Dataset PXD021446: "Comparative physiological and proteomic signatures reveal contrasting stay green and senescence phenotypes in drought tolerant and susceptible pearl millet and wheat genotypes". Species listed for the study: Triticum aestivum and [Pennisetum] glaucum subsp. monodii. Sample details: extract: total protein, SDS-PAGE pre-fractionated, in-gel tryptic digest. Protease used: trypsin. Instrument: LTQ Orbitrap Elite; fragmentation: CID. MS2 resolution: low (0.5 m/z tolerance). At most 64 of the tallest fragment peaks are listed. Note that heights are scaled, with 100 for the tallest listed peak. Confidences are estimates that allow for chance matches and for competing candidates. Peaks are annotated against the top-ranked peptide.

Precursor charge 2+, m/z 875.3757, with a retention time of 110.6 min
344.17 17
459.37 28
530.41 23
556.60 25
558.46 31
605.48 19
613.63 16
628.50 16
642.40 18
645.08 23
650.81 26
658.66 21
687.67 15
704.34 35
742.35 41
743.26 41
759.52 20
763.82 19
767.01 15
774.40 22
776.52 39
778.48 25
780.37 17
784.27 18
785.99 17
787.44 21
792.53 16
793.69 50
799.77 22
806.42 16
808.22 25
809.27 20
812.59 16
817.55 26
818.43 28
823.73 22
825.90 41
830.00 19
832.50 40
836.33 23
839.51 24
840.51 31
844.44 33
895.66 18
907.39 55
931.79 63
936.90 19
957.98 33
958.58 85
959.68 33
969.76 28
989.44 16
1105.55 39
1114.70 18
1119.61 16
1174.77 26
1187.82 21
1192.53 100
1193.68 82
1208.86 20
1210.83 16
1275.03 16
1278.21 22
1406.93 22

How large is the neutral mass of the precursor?
M = (m/z − 1.00728) × 2 = 1748.737 Da.

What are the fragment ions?
y4 556.60 | y5 742.35 | y7 958.58 | y8 1105.55 | y9 1192.53 | y11 1406.93 | b3 344.17 | b4 459.37 | b5 558.46 | b7 792.53 | y6-H2O 839.51 | b7-H2O 774.40 | a5 530.41 | y7 M+1 959.68 | y9 M+1 1193.68

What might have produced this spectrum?
DLDDVSFTDWFM[Oxidation]SR, almost certain